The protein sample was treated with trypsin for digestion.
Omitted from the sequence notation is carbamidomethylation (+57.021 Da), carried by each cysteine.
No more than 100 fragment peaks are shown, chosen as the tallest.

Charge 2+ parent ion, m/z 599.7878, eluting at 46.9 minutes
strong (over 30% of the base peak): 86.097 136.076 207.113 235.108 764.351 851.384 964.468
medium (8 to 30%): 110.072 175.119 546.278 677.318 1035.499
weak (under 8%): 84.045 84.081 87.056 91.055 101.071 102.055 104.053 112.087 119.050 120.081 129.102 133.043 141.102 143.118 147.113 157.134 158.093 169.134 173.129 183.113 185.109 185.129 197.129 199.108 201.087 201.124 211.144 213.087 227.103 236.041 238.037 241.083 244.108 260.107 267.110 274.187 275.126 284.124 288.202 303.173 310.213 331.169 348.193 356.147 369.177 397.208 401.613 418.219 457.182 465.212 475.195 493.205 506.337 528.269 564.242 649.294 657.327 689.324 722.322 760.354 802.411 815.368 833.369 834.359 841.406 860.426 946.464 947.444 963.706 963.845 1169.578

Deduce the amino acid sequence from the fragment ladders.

Precursor at m/z 599.7878 and 2+, hence neutral mass 1197.561 Da.

y series from the C-terminal end, starting value H2O + H+ (19.018):
y1 175.119: +156.101 = R
y3 418.219: +243.100 = possibly D + Q, or E + N, or G + W (order not shown)
y4 546.278: +128.059 = Q
y5 677.318: +131.040 = M
y6 764.351: +87.033 = S
y7 851.384: +87.033 = S
y8 964.468: +113.084 = L/I
y9 1035.499: +71.031 = A
MH+ exceeds the last y ion by 163.07, corresponding to Y

We read the b series from the N-terminus, starting from a proton (1.007):
b2 235.108: +234.101 = possibly A + Y, or F + S, or H + P (order not shown)
b3 348.193: +113.085 = L/I

Result: YALSSMQ<243.100>R, incomplete where a mass is shown. L stands for leucine or isoleucine, which have the same mass.

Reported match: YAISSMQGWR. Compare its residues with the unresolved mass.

The gap of 243.100 is GW, calculated 243.101.
Whole peptide: calculated 1197.560 Da, measured 1197.561.

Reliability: 99%
Peak assignments:
175.119 → y1
418.219 → y3
546.278 → y4
677.318 → y5
764.351 → y6
851.384 → y7
964.468 → y8
1035.499 → y9
235.108 → b2
348.193 → b3
158.093 → y1-NH3
528.269 → y4-H2O
833.369 → y7-H2O
834.359 → y7-NH3
946.464 → y8-H2O
947.444 → y8-NH3
207.113 → a2
157.134 → internal AI-CO
173.129 → internal IS-CO
183.113 → internal IS-H2O
185.129 → internal AI
201.124 → internal IS
244.108 → internal GW
260.107 → internal MQ
84.045 → immonium Q-NH3
86.097 → immonium L/I
101.071 → immonium Q
104.053 → immonium M
112.087 → immonium R-NH3
136.076 → immonium Y